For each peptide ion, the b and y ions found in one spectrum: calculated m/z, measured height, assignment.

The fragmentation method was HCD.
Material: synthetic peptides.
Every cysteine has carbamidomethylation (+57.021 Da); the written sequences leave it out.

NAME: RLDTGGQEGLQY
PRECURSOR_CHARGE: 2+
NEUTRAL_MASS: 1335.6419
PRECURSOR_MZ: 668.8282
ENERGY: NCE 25
Mass, Abundance, assignment
1155.575, 170, b11
1027.517, 1000, b10
952.437, 10, y9
914.433, 860, b9
857.411, 380, b8
728.369, 280, b7
609.288, 40, y5
600.310, 60, b6
578.291, 220, b11++
543.289, 60, b5
514.262, 380, b10++
486.267, 50, b4
480.245, 30, y4
457.720, 670, b9++
429.209, 200, b8++
423.224, 40, y3
385.219, 80, b3
364.688, 40, b7++
310.140, 500, y2
270.192, 30, b2
182.081, 150, y1

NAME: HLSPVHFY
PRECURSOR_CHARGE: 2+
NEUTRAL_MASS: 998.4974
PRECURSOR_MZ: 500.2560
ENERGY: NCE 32
Mass, Abundance, assignment
862.446, 70, y7
749.362, 340, y6
671.362, 220, b6
534.303, 1000, b5
466.208, 430, y3
409.719, 150, b7++
338.182, 160, b3
336.185, 810, b6++
329.150, 270, y2
251.150, 670, b2
182.081, 540, y1

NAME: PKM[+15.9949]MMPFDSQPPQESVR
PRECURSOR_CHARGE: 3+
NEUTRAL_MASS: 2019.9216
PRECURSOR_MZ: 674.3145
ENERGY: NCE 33
Mass, Abundance, assignment
1209.510, 30, b10
1142.544, 30, y10
1081.452, 30, b9
1027.517, 40, y9
994.419, 40, b8
940.485, 10, y8
879.393, 10, b7
812.426, 1000, y7
715.373, 410, y6
635.271, 150, b5
618.321, 60, y5
504.231, 30, b4
497.713, 70, b8++
490.262, 40, y4
406.717, 600, y7++
361.219, 40, y3
358.190, 180, y6++
226.155, 50, b2
175.119, 50, y1